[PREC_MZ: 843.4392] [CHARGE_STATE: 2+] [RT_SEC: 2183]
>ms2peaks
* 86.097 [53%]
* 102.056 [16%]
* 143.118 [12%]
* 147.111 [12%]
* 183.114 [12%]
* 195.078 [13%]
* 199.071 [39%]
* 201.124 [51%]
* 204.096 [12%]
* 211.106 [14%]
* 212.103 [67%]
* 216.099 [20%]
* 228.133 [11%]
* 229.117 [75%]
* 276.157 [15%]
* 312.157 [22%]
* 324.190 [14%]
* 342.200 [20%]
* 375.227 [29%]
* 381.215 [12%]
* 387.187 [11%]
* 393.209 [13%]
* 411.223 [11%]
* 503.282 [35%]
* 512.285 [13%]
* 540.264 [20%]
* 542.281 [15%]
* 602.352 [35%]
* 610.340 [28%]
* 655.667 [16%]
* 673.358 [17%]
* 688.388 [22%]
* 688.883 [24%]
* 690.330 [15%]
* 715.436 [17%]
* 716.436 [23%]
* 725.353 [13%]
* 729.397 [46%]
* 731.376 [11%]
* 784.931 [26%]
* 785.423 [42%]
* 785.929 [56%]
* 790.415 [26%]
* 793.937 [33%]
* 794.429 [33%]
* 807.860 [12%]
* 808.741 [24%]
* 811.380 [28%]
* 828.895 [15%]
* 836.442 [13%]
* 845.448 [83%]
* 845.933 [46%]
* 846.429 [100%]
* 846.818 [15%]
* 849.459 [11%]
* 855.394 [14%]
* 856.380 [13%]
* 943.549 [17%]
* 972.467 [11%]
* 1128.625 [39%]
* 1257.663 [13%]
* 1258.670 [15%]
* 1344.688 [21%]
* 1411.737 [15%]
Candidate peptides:
#1 EVLSEGQEVIVQVEK [0.90]
Mods: none
Elemental formula: C73H124N18O27
Calculated monoisotopic mass: 1684.8883 Da
Bond coverage: 11 of 14
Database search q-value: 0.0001
Source protein: Ribonuclease E (rne, A0A7L9G986)
Neutral mass: 1684.864 Da
Residues whose order the peaks leave open: E1-V2, G6-Q7, E8-V9
Fragment ions: y1 at 147.111, y2 at 276.157, y3 at 375.227, y4 at 503.282, y5 at 602.352, y6 at 715.436, y8 at 943.549, y10 at 1128.625, y11 at 1257.663, y12 at 1344.688, y13^2+ at 729.397, b2 at 229.117, b3 at 342.200, b2-H2O at 211.106, b3-H2O at 324.190, b4-H2O at 411.223, b5-H2O at 540.264, b7-H2O at 725.353, a1 at 102.056, a2 at 201.124, int LSEG at 387.187, immonium L/I at 86.097, y11 isotope at 1258.670

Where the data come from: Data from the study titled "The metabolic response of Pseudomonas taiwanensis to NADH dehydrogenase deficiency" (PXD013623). The sample was taken from Pseudomonas taiwanensis. The study tests whether the three respiratory-chain NADH dehydrogenases of the obligate aerobe Pseudomonas taiwanensis are essential, and how knocking out their genes affects physiology and metabolism. Proteomes of wild type and knockout strains were sampled at early, mid and late exponential growth. Conditions of this sample: strain: VLB120; material: cells. The protein sample was treated with trypsin for digestion. Spectra from 6550 iFunnel Q-TOF LC/MS.